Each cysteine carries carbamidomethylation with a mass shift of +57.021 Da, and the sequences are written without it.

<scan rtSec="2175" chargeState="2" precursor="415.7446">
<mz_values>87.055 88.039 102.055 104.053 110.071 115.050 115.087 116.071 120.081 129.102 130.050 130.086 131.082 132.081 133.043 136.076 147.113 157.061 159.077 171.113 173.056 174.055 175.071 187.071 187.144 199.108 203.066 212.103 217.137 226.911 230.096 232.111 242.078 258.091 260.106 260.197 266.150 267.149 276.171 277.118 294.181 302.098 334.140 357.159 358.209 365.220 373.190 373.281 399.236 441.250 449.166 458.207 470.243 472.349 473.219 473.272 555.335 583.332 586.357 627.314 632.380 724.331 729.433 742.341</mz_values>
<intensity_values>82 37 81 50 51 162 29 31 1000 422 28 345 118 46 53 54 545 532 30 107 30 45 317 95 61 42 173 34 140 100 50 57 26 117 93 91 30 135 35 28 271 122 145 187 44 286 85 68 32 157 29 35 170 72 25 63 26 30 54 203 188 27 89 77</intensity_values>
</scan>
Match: TPCVLLK (confident, 99%)
PTMs: only the fixed ones
Monoisotopic mass: 829.4732 Da
Mass error: +1.8 ppm
Matched intensity: 35%
Bond coverage: 6 of 6
Termini: one end was not made by the enzyme
Order not fixed by the main ion series: none
Matched peaks: 147.11 [y1]; 129.10 [y1-H2O]; 130.09 [y1-NH3]; 365.22 [y6++]; 632.38 [y5]; 357.16 [internal-PCV]; 470.24 [internal-PCVL]; 171.11 [a2]; 260.20 [y2]; 729.43 [y6]; 373.19 [internal-CVL]; 472.35 [y4]; 373.28 [y3]; 133.04 [immonium C(cam)]; 199.11 [b2]; 458.21 [b4]; 583.33 [internal-PCVLL]

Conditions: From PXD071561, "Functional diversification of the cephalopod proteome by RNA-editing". The sample derives from Doryteuthis pealeii. Peptides were generated by digestion with trypsin. Tandem mass spectra were obtained on Orbitrap Exploris 480 by means of HCD fragmentation.